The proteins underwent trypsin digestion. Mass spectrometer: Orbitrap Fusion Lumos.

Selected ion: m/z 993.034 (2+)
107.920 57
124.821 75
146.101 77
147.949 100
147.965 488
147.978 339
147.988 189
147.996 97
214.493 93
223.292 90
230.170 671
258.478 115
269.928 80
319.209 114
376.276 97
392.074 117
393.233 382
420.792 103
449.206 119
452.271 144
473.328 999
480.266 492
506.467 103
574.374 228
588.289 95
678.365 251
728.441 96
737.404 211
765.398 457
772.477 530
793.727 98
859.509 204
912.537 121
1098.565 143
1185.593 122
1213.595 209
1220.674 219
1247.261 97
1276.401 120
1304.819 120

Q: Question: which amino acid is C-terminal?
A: Residue: lysine (K).

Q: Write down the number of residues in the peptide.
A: It contains 14 residues.

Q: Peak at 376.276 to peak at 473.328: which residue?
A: Gap of 97.052 observed, consistent with residue mass 97.053 for proline (P).

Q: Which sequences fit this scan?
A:
#1 [+229.1629]-YSPTSPTYSPTTPK[+229.1629], probability 0.99

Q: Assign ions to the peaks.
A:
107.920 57 n/a
124.821 75 n/a
146.101 77 n/a
147.949 100 n/a
147.965 488 n/a
147.978 339 n/a
147.988 189 n/a
147.996 97 n/a
214.493 93 n/a
223.292 90 n/a
230.170 671 whole tag
258.478 115 n/a
269.928 80 n/a
319.209 114 n/a
376.276 97 y1
392.074 117 n/a
393.233 382 b1
420.792 103 n/a
449.206 119 internal SPTY
452.271 144 a2
473.328 999 y2
480.266 492 b2
506.467 103 n/a
574.374 228 y3
588.289 95 n/a
678.365 251 b4
728.441 96 n/a
737.404 211 a5
765.398 457 b5
772.477 530 y5
793.727 98 n/a
859.509 204 y6
912.537 121 n/a
1098.565 143 n/a
1185.593 122 a9
1213.595 209 b9
1220.674 219 y9
1247.261 97 n/a
1276.401 120 n/a
1304.819 120 n/a

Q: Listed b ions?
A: b1, b2, b4, b5 and b9.

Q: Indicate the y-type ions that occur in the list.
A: y1, y2, y3, y5, y6 and y9.